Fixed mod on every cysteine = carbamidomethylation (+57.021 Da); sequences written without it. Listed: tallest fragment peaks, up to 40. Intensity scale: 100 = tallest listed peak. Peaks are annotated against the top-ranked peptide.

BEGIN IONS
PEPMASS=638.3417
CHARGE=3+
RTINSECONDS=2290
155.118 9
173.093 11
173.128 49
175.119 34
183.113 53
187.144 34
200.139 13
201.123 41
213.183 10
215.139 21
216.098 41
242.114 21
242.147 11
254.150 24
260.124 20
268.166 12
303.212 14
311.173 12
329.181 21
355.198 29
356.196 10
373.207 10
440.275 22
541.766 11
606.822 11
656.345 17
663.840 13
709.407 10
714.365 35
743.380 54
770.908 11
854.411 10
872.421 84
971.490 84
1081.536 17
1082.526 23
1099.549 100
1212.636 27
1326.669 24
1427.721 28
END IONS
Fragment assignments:
173.093	int. AT
173.128	a2
175.119	y1
183.113	b2-18
187.144	int. TI-28
201.123	b2
215.139	int. TI
216.098	int. TN
242.114	int. SAT-18
242.147	int. IQ
254.150	b3-18
260.124	int. SAT
303.212	y2
311.173	int. ITN-18
329.181	int. ITN
355.198	b4-18
373.207	b4
440.275	y3
541.766	y9-17^2
606.822	y10^2
656.345	y5
663.840	y11^2
714.365	y12^2
743.380	y6
770.908	y13^2
854.411	y7-18
872.421	y7
971.490	y8
1081.536	y9-18
1082.526	y9-17
1099.549	y9
1212.636	y10
1326.669	y11
1427.721	y12
Possible peptides:
1. LSATITNIQVESSEHKR (high)
Mods: none; Chemical formula: C80H137N25O29; Calculated monoisotopic mass: 1912.0014 Da; Source protein: SUEL-type lectin domain-containing protein (DPMN_096339, A0A9D4L9P8); Residues: 112-128; Taxon: Dreissena polymorpha

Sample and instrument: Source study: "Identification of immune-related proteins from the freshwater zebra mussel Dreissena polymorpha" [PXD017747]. The sample under study is from Dreissena polymorpha. Proteins were cut into peptides with trypsin. Note that the instrument was Q Exactive HF.